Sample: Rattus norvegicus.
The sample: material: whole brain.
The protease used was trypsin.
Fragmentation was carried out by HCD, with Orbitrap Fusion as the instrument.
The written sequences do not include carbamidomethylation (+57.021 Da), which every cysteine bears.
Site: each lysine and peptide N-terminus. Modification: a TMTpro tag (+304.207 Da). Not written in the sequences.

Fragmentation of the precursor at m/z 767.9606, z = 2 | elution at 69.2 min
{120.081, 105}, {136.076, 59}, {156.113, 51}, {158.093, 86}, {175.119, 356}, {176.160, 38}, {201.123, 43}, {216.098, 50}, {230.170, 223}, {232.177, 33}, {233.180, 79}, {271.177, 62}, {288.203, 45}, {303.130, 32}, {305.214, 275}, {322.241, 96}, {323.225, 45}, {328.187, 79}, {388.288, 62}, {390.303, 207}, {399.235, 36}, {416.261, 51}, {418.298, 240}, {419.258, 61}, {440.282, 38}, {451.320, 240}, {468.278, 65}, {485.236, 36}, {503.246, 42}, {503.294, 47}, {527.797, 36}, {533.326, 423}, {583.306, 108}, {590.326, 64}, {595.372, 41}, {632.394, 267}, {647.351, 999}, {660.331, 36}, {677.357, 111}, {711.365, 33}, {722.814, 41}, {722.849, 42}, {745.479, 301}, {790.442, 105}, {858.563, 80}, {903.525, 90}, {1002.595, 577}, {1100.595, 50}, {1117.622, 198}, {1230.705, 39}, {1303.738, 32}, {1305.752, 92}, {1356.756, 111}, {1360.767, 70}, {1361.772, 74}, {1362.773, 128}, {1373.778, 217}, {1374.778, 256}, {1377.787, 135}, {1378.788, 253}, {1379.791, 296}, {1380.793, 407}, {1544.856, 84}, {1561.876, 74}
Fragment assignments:
1002.595,y9
533.326,b2
175.119,y1
745.479,b4
305.214,tag ion
632.394,b3
418.298,b1
390.303,a1
1117.622,y10
677.357,y6
790.442,y7
903.525,y8
158.093,y1-NH3
858.563,b5
328.187,DVI internal
590.326,y5
271.177,y2-NH3
416.261,y3
1100.595,y10-NH3
503.294,y4
288.203,y2
660.331,y6-NH3
399.235,y3-NH3
303.130,SSQ internal
Sequences that fit:
1. IDVILSSSQIR 99%
Elemental formula: C61[13C]7H120N16[15N]2O21
Precursor mass error: +1.0 ppm
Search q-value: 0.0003
Residues the ladder does not order: none